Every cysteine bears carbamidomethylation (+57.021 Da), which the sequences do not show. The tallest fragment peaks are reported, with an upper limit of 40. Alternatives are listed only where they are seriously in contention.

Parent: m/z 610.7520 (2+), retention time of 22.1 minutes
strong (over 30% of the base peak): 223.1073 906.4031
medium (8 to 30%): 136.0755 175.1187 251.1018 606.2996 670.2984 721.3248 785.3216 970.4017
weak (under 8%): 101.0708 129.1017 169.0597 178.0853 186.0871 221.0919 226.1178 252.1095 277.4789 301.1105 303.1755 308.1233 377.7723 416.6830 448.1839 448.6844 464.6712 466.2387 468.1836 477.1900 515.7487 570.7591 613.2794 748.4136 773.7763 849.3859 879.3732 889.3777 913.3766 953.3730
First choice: SYGQDGM(+15.99)YQR
Match confidence: firm
Also possible: n/a
Modified residues: oxidation on M7
Chemical formula: C50H73N15O19S
Intensity explained: 89%
Protein match: Ribonuclease 4 (RNASE4, P34096)
Location: 26-35
Interpreted peaks: imm(Q) 101.0708, imm(Y) 136.0755, y1+ 175.1187, GQ internal 186.0871, YG internal 221.0919, a2+ 223.1073, b2+ 251.1018, y2+ 303.1755, b3+ 308.1233, y7-H2O++ 448.1839, y7-NH3++ 448.6844, y3+ 466.2387, y8-NH3++ 477.1900, y5-CH4SO+ 606.2996, y4+ 613.2794, y5+ 670.2984, y6-CH4SO+ 721.3248, y6+ 785.3216, y7-CH4SO+ 849.3859, y8-CH4SO+ 906.4031, y7+ 913.3766, y8-NH3+ 953.3730, y8+ 970.4017

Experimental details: The origin of the sample is Homo sapiens. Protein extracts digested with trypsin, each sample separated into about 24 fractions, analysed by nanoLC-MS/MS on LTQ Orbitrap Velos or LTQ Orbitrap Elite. Fragmented using HCD.